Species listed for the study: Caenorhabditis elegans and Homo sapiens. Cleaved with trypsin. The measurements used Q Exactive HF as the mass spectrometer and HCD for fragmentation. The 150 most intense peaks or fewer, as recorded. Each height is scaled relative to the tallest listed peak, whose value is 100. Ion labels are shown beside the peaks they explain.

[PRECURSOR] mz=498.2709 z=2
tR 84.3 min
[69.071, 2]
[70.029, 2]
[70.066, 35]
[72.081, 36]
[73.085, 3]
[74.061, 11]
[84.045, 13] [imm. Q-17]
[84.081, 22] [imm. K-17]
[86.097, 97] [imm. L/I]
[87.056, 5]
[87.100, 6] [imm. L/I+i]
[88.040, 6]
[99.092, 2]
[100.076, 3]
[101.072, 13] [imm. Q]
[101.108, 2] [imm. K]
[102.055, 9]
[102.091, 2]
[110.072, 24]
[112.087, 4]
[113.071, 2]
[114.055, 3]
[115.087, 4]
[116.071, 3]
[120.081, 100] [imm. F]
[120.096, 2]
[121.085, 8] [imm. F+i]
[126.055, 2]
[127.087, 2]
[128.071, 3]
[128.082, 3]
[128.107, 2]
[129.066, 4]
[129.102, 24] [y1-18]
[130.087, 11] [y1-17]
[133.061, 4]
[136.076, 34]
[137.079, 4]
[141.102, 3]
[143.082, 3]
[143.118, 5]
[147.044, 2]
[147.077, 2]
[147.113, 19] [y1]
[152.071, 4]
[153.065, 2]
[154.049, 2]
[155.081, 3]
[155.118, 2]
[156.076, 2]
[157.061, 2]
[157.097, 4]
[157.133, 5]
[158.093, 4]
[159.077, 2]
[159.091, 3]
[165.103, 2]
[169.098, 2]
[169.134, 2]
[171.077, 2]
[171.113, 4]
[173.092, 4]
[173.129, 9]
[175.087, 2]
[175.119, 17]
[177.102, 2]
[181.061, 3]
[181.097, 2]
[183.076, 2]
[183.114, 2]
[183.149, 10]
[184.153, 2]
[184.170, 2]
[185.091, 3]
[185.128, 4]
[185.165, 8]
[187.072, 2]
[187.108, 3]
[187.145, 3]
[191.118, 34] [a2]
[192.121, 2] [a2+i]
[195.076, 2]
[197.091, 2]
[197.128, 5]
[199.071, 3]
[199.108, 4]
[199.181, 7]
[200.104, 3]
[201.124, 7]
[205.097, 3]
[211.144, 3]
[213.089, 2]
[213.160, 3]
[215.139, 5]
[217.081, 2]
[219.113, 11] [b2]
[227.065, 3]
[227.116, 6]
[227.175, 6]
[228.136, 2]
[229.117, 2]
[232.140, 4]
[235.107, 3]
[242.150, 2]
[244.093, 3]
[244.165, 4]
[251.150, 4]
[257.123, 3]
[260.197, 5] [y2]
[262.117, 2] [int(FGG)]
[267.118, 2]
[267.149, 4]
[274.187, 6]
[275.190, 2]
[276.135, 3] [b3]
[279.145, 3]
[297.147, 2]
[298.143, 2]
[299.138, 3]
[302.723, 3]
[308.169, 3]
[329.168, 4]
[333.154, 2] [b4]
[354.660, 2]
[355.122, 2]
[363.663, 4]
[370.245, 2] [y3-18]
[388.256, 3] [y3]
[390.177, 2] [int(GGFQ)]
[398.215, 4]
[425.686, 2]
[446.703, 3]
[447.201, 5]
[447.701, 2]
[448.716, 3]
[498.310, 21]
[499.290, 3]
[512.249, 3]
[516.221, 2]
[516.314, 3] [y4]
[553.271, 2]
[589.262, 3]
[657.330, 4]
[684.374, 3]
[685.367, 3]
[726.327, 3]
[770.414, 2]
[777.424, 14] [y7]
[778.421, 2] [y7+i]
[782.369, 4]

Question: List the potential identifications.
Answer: AFGGFQQLK
Reliability: 0.98
Also possible: none

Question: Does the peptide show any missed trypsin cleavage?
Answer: The peptide contains none.

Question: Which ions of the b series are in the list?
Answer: b2, b3 and b4.